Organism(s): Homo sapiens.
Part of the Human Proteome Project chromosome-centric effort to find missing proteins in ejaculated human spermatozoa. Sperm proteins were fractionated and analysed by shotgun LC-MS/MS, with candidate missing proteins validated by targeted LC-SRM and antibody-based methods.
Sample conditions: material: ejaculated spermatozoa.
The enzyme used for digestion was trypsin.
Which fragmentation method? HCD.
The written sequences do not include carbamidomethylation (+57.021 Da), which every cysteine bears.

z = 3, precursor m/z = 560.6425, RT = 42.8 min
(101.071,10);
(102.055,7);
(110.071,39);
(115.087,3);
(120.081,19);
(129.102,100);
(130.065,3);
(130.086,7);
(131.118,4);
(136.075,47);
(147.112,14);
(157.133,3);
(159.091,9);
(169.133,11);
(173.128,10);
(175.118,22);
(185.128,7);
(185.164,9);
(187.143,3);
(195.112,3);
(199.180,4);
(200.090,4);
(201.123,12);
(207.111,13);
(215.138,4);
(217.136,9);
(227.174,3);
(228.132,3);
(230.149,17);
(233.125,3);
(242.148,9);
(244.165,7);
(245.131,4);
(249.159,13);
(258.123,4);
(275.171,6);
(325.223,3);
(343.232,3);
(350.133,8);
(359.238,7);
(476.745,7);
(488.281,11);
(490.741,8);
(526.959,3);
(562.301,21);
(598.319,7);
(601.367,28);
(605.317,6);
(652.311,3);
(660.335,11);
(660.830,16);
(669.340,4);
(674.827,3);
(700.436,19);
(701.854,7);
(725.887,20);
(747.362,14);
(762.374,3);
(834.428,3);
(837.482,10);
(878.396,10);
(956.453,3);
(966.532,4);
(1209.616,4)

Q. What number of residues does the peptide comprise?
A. The peptide is 14 residues long.

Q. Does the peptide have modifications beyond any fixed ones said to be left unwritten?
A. Negative.

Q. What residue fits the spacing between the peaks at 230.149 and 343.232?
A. It works out to 113.083, which fits leucine or isoleucine (L/I) (residue mass 113.084).

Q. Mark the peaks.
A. 175.118 [y1] | 359.238 [y3] | 488.281 [y4] | 601.367 [y5] | 700.436 [y6] | 837.482 [y7] | 966.532 [y8] | 1209.616 [y10] | 605.317 [y10^2+] | 669.340 [y11^2+] | 725.887 [y12^2+] | 526.959 [y13^3+] | 230.149 [b2] | 343.232 [b3] | 490.741 [b8^2+] | 660.335 [y11-H2O^2+] | 660.830 [y11-NH3^2+] | 325.223 [b3-H2O] | 101.071 [imm(Q)] | 102.055 [imm(E)] | 110.071 [imm(H)]

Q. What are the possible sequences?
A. TKLQNEEHVIEALR 0.99